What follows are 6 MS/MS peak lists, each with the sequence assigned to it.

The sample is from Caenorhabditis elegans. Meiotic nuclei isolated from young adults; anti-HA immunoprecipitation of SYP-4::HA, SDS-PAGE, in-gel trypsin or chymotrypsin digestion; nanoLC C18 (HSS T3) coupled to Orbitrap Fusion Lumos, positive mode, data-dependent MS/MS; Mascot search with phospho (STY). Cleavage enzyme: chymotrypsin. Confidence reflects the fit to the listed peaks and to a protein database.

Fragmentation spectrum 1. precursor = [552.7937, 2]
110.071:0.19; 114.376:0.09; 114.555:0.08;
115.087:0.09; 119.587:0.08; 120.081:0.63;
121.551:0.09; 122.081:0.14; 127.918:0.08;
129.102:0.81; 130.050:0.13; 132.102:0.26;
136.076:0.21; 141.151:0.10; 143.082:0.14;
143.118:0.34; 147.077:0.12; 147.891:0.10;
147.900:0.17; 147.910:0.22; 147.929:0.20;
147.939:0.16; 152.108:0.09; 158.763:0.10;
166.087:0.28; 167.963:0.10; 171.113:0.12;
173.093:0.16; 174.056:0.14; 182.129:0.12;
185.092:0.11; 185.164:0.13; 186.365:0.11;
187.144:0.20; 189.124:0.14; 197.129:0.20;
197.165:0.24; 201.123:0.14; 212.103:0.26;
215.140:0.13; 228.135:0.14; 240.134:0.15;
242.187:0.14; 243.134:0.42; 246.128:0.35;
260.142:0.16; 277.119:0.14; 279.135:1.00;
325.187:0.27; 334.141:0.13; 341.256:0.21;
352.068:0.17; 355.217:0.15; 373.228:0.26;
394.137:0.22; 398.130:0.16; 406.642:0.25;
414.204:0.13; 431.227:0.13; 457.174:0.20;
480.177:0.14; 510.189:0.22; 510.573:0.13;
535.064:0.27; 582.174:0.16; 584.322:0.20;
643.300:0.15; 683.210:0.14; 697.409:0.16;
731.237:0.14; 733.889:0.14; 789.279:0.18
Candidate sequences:
* KMLPNLM(+15.99)EL - fairly high, 90%
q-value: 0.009
Ions assigned: y1 132.102, y2-H2O 243.134, b2 260.142, b3-H2O 355.217, b3 373.228, b5 584.322, b6 697.409

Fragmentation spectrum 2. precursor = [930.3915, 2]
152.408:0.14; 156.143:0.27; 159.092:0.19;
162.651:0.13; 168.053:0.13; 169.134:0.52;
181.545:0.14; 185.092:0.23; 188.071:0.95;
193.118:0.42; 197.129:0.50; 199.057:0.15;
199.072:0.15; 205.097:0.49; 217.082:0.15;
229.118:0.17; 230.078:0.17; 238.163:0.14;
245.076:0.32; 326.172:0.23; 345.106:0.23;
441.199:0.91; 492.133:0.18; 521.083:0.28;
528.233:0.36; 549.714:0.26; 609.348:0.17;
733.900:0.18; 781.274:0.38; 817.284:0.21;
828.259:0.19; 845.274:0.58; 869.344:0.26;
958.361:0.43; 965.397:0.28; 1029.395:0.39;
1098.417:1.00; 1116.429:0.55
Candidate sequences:
* NDDM(+15.99)SEHIASPVEDVW - high, 99%
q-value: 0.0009
Ions assigned: immonium W 159.092, y1 205.097, b2 230.078, internal PVE 326.172, b3 345.106, internal PVED 441.199, b4 492.133, b10-H2O++ 549.714, b7-CH4SO 781.274, a7 817.284, b7-NH3 828.259, b7 845.274, b8 958.361, b9-CH4SO 965.397, b9 1029.395, b10-H2O 1098.417, b10 1116.429

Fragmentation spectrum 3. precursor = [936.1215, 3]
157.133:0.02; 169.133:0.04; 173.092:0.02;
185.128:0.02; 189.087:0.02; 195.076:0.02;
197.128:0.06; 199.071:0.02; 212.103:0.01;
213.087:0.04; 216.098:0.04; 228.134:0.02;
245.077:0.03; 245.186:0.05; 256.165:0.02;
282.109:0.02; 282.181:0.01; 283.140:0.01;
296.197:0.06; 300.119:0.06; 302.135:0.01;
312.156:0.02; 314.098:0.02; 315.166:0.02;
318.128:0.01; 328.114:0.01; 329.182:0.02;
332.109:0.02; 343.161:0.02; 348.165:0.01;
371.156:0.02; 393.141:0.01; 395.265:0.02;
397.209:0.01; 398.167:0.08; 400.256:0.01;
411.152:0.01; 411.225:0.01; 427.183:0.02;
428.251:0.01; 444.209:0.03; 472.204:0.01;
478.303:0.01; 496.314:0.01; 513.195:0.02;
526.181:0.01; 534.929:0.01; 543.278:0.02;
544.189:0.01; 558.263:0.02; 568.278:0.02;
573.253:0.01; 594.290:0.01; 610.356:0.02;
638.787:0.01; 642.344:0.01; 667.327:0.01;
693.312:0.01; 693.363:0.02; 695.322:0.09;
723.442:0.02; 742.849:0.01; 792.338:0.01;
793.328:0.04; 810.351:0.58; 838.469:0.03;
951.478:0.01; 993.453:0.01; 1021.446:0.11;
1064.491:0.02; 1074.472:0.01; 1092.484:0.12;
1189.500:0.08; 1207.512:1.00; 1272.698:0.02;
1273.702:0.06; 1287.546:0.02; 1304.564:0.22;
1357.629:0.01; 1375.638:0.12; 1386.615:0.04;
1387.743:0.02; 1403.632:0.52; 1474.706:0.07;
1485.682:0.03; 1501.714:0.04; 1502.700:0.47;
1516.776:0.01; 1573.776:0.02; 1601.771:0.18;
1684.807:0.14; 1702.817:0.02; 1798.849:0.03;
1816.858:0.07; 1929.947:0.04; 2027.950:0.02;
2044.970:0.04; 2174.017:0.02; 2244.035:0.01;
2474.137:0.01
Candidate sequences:
* RSQEGHDPNADPVVVTNIDESETALL - high, 99%
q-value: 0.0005
Ions assigned: internal AL-CO 157.133, internal PV-CO 169.133, internal TA 173.092, internal AL 185.128, internal PV 197.128, internal PN 212.103, internal DP 213.087, internal SQ 216.098, internal NI 228.134, internal DE 245.077, y2 245.186, internal PNA 283.140, internal PVV 296.197, internal SET-H2O 300.119, internal ETA 302.135, internal DPV 312.156, internal DES-H2O 314.098, internal VTN 315.166, internal SET 318.128, internal TNI 329.182, internal DES 332.109, internal NID 343.161, b6++ 348.165, internal PVVV 395.265, internal DPNA 398.167, internal DPVV 411.225, internal VTNI 428.251, internal TNID 444.209, internal NIDE 472.204, internal PVVVT 496.314, b5 558.263, internal PNADPV 594.290, internal PVVVTN 610.356, a6 667.327, b13-H2O++ 693.312, b6 695.322, b14-H2O++ 742.849, b7-H2O 792.338, b7-NH3 793.328, b7 810.351, a9 993.453, b9 1021.446, a10 1064.491, b10-H2O 1074.472, b10 1092.484, b11-H2O 1189.500, b11 1207.512, b12-NH3 1287.546, b12 1304.564, a13 1375.638, b13-NH3 1386.615, b13 1403.632, a14 1474.706, b14-NH3 1485.682, b14 1502.700, a15 1573.776, b15 1601.771, b16-H2O 1684.807, b16 1702.817, b17-H2O 1798.849, b17 1816.858, b18 1929.947, b19-NH3 2027.950, b19 2044.970, b20 2174.017, b21-NH3 2244.035

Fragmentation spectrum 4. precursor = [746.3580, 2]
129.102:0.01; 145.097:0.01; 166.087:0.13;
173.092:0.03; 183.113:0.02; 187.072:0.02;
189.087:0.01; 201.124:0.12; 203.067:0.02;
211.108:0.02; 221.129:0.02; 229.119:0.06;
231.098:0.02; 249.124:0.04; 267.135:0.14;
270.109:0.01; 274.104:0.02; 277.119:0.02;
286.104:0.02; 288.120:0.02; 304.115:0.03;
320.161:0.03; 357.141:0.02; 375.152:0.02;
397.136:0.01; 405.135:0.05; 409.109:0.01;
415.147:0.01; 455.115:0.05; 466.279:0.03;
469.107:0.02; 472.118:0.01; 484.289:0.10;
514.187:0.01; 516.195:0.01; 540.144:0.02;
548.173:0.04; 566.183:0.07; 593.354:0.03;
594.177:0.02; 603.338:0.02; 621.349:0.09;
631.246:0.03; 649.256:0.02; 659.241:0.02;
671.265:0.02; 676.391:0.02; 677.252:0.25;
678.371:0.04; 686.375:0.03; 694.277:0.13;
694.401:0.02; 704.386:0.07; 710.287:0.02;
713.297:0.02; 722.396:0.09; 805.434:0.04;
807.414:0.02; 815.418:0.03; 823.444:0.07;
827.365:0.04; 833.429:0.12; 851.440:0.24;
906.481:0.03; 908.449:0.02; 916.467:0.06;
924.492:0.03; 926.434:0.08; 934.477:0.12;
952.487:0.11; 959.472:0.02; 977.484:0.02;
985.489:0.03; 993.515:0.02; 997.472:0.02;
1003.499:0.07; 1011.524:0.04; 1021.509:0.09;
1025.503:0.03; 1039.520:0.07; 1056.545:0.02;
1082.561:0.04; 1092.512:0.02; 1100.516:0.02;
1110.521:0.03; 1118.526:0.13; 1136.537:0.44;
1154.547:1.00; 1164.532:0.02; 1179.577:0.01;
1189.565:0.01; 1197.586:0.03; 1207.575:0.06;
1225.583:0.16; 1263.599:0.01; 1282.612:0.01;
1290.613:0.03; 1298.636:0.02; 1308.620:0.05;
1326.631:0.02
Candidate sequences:
* EVVRHTETSDATF - high, 99%
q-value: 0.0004
Ions assigned: internal AT-CO 145.097, y1 166.087, internal AT 173.092, internal DA 187.072, internal TS 189.087, a2 201.124, internal SD 203.067, b2-H2O 211.108, b2 229.119, internal TE 231.098, y2-H2O 249.124, y2 267.135, internal DAT-H2O 270.109, internal SDA 274.104, internal TSD-H2O 286.104, internal DAT 288.120, internal TSD 304.115, y3-H2O 320.161, internal TSDA 375.152, b4-H2O 466.279, b4 484.289, a5 593.354, b5-H2O 603.338, b5 621.349, a6 694.401, b6-H2O 704.386, b6 722.396, a7 823.444, b7-H2O 833.429, b7 851.440, a8 924.492, b8-H2O 934.477, b8 952.487, a9 1011.524, b9-H2O 1021.509, b9 1039.520, b10-H2O 1136.537, b10 1154.547, y10 1164.532, a11 1197.586, b11-H2O 1207.575, b11 1225.583, y11 1263.599, a12 1298.636, b12-H2O 1308.620, b12 1326.631

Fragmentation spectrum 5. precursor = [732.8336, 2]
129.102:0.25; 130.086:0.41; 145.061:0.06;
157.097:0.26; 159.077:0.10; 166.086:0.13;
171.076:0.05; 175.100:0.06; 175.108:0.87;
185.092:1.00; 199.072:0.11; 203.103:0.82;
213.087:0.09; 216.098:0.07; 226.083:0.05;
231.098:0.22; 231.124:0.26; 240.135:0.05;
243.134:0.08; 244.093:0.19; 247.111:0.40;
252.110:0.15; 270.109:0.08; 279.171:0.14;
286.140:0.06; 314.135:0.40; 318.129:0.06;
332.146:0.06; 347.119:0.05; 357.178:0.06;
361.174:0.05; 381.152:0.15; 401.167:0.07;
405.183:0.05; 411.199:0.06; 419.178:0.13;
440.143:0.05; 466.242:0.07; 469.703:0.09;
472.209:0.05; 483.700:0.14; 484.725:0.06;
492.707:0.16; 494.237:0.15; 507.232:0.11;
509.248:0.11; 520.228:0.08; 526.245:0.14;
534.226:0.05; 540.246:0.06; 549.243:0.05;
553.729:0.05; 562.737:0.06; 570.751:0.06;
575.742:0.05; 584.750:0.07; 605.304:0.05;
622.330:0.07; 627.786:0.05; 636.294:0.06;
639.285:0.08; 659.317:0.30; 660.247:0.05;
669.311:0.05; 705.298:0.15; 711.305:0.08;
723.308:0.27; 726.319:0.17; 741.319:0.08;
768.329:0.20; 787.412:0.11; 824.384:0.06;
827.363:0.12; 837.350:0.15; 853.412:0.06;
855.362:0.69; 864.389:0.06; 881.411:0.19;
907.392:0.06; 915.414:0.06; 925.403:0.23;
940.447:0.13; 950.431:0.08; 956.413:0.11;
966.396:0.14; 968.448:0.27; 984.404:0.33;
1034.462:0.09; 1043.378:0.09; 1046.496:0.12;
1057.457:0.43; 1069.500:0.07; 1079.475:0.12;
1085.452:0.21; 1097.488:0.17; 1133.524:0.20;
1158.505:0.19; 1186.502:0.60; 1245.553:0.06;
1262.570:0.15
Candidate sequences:
* TTESGSDKHNEIF - high, 99%
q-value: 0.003
Ions assigned: y1 166.086, a2 175.108, b2-H2O 185.092, b2 203.103, y2 279.171, b3-H2O 314.135, internal TES 318.129, b3 332.146, internal SGSD 347.119, internal NEI 357.178, internal HNE 381.152, b4-H2O 401.167, b4 419.178, b9++ 472.209, internal HNEI 494.237, internal KHNE 509.248, b10-H2O++ 520.228, b11-H2O++ 584.750, y5 659.317, b7-H2O 660.247, y6 787.412, b9-H2O 925.403, y9 1046.496, b10 1057.457, y10 1133.524, a11 1158.505, b11 1186.502, y11-NH3 1245.553, y11 1262.570

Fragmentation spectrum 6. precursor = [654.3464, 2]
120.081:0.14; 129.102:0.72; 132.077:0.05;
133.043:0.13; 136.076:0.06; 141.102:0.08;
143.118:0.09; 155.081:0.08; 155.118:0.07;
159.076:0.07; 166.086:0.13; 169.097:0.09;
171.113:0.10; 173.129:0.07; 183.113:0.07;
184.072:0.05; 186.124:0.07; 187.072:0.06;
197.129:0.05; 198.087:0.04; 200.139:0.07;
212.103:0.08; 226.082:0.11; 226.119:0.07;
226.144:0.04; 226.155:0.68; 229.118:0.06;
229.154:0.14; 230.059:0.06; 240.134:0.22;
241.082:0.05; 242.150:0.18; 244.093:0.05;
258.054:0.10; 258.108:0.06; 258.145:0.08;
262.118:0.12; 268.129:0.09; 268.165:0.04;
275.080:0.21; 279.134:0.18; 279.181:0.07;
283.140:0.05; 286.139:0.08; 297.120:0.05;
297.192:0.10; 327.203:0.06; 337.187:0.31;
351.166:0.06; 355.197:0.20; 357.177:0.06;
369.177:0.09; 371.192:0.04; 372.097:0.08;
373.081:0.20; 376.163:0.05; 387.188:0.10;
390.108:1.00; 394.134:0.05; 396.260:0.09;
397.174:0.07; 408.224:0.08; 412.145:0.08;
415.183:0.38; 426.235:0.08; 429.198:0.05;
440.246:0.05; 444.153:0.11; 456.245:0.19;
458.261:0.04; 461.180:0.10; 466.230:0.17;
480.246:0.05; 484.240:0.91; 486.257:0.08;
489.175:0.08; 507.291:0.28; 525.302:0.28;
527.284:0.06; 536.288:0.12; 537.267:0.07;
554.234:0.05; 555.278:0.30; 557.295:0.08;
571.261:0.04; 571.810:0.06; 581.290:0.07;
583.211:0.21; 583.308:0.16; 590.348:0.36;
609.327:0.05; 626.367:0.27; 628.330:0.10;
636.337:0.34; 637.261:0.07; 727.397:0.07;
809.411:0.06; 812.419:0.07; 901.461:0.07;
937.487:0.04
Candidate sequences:
* AGIEKEVTKDAF - fairly high, 90%
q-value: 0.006
Ions assigned: immonium F 120.081, y1 166.086, b3 242.150, b7-H2O++ 355.197, b4 371.192, y4 480.246, b10-H2O++ 527.284, b10++ 536.288, b11++ 571.810, y5 581.290, b6 628.330, b7 727.397, y7 809.411